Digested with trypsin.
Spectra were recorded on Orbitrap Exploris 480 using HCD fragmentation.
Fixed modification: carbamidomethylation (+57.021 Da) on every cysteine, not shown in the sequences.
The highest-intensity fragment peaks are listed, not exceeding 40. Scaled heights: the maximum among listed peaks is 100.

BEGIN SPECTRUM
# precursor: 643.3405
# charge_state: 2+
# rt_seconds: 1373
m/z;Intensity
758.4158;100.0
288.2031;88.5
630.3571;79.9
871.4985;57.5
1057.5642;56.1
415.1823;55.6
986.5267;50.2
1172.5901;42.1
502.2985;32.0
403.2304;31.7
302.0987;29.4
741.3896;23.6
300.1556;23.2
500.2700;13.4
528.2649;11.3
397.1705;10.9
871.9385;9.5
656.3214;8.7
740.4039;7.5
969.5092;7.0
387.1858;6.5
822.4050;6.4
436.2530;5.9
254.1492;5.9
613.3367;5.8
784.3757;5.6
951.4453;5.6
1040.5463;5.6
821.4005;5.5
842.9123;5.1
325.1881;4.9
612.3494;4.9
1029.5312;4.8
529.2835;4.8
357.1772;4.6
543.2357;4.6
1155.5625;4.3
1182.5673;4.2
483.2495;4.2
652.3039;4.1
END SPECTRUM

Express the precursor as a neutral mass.
1284.666 Da [(m/z − 1.00728) × 2].

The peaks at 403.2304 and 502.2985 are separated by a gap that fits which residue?
The separation is 99.0681, consistent with valine (V) at residue mass 99.0684.

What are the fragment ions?
758.42 (y6), 288.20 (y2), 630.36 (y5), 871.50 (y7), 1057.56 (y9), 415.18 (b4), 986.53 (y8), 1172.59 (y10), 502.30 (y4), 403.23 (y3), 302.10 (int DAD), 741.39 (y6-NH3), 300.16 (b3), 500.27 (a5), 528.26 (b5), 397.17 (b4-H2O), 656.32 (b6), 740.40 (y6-H2O), 969.51 (y8-NH3), 387.19 (a4), 436.25 (y7++), 613.34 (y5-NH3), 1040.55 (y9-NH3), 612.35 (y5-H2O), 529.28 (y9++), 357.18 (int DLQ), 1155.56 (y10-NH3)

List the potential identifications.
- LDADLQQVDLR (99%)

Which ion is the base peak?
For m/z 758.4158, the assignment is y6: the last 6 residues (QQVDLR), charge 1+.

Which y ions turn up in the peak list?
y2, y3, y4, y5, y6, y7, y8, y9 and y10.

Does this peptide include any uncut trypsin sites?
None.

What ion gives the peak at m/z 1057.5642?
m/z 1057.5642 is labelled y9, which refers to the last 9 residues (ADLQQVDLR), charge 1+.